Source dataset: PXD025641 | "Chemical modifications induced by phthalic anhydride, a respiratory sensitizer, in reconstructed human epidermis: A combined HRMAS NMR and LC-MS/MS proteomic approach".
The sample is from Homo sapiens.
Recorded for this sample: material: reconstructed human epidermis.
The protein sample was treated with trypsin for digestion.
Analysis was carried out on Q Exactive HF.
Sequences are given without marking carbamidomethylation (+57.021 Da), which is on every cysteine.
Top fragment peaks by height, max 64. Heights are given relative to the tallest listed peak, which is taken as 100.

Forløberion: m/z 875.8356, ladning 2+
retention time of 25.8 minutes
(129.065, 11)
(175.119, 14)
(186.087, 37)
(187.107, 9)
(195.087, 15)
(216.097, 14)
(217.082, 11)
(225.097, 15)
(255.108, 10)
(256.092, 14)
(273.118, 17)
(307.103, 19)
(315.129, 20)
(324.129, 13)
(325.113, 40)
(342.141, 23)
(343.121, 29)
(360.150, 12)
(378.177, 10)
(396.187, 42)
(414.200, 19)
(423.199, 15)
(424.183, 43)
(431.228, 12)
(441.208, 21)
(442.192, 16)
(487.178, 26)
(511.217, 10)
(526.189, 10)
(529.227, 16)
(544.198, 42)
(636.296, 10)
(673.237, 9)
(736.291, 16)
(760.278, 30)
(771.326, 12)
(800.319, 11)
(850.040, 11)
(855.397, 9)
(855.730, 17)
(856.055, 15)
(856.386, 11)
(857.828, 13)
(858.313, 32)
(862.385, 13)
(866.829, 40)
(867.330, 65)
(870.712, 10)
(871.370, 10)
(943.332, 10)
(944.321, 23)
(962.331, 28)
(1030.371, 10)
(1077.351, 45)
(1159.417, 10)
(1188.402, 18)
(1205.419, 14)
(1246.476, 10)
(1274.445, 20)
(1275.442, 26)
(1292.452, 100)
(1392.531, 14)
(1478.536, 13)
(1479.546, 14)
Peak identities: 487.178 -> y4; 544.198 -> y5 +G; 673.237 -> y6 +E; 760.278 -> y7 +S; 962.331 -> y9 +SD; 1077.351 -> y10 +D; 1205.419 -> y11 +Q; 1292.452 -> y12 +S; 1478.536 -> y14 +SV; 186.087 -> b2 +QG; 273.118 -> b3 +S; 360.150 -> b4 +S; 526.189 -> y5-H2O; 944.321 -> y9-H2O; 1188.402 -> y11-NH3; 1274.445 -> y12-H2O; 1275.442 -> y12-NH3; 255.108 -> b3-H2O; 256.092 -> b3-NH3; 342.141 -> b4-H2O; 343.121 -> b4-NH3; 441.208 -> b5-H2O; 442.192 -> b5-NH3; 529.227 -> b6-NH3; 771.326 -> b8-H2O; 1246.476 -> b13-H2O; 736.291 -> b15-NH3²⁺; 800.319 -> b16-H2O²⁺; 866.829 -> precursor-H2O²⁺; 867.330 -> precursor-NH3²⁺; 187.107 -> int. SV; 195.087 -> int. GH; 216.097 -> int. SQ; 217.082 -> int. SE; 225.097 -> int. HS; 324.129 -> int. EGH; 1479.546 -> y14+i
Leading candidate: QGSSVSQDSDSEGHSED
Est. probability: 99%
Could also be: -
PTMs: none; Formula: C65H99N21O36; Theoretical neutral mass: 1749.6562 Da; Error: +0.3 ppm; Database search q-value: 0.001; Protein: Filaggrin (FLG, P20930); Protein's organism: Homo sapiens; Neutral mass: 1749.657 Da; Peptide ends: one end was not made by the enzyme